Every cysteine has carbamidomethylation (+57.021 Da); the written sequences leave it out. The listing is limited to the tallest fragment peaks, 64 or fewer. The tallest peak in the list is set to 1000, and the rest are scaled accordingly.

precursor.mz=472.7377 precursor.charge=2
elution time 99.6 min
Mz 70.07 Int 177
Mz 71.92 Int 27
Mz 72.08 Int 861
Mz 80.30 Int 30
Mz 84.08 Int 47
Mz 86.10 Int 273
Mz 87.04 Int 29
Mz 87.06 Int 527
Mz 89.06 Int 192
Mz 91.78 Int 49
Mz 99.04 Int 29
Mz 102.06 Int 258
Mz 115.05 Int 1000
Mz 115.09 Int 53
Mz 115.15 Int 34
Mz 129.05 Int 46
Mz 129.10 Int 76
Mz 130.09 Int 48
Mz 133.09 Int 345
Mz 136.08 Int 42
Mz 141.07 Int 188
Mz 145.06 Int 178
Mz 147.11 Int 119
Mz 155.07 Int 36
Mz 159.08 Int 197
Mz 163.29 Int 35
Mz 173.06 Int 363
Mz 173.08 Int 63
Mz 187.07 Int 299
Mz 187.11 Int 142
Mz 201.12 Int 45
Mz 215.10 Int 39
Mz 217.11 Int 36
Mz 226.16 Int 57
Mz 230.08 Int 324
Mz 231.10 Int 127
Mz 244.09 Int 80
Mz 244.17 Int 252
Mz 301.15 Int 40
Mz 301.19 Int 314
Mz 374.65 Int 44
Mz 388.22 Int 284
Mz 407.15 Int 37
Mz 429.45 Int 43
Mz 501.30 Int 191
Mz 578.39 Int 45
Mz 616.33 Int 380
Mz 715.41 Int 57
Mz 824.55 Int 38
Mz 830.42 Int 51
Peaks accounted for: y1+ at 147.11, y2+ at 244.17, y3+ at 301.19, y4+ at 388.22, y5+ at 501.30, y6+ at 616.33, y8+ at 830.42, b1+ at 115.05, b2+ at 230.08, y1-H2O+ at 129.10, y1-NH3+ at 130.09, y2-H2O+ at 226.16, a1+ at 87.06, a3+ at 301.15, internal-SG at 145.06, internal-DV-CO at 187.11, internal-IS at 201.12, internal-DV at 215.10, Imm-P at 70.07, Imm-V at 72.08, Imm-K-NH3 at 84.08, Imm-L/I at 86.10
Proposed peptide: [+43.0058]-ADVDISGPK
Est. probability: 99%
Formula: C39H65N11O16; Theoretical neutral mass: 943.4611 Da; Error: -0.2 ppm; Precursor neutral mass: 943.461 Da

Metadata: This sample is of Homo sapiens origin. Sample conditions: material: eutopic endometrial stromal cells; method: SILAC spike-in standard, Q Exactive LC-MS/MS. Protein cleavage by trypsin. The fragmentation method was HCD.